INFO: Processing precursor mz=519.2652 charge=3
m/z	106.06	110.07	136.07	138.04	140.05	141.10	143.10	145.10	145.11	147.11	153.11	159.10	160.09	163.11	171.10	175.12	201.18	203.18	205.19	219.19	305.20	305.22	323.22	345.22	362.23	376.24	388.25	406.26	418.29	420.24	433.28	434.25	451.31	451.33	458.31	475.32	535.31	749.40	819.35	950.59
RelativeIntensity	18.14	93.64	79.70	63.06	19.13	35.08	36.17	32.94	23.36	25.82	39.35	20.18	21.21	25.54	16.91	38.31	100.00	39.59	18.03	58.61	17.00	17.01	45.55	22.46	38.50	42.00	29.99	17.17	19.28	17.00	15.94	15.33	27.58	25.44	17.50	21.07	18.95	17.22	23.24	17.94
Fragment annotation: y1 (175.12), y3 (345.22), y7 (819.35), b1 (376.24), b2 (475.32), Imm-Y (136.07)
Peptide matches:
1) (+304.21)-AVYVDEDDVAR - 99%
Monoisotopic mass: 1554.7833 Da
Error: -6.1 ppm
Explained intensity: 18%
Cleavages seen: 5 of 10
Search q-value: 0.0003
Protein: NmrA-like domain-containing protein (Ahy_Scaffold1g107357, A0A444WVF7)
Position in protein: 221-231
Protein's organism: Arachis hypogaea
Residues the ladder does not order: Y3-V4, D5-D8, V9-A10

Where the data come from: Organism(s): Arachis hypogaea. Sample details: run type: fraction series; material: shell; extract: high-pH reversed-phase peptide fraction; itraq channels: mixed treatment conditions. Proteins were subjected to digestion with trypsin. Instrument used: TripleTOF 5600.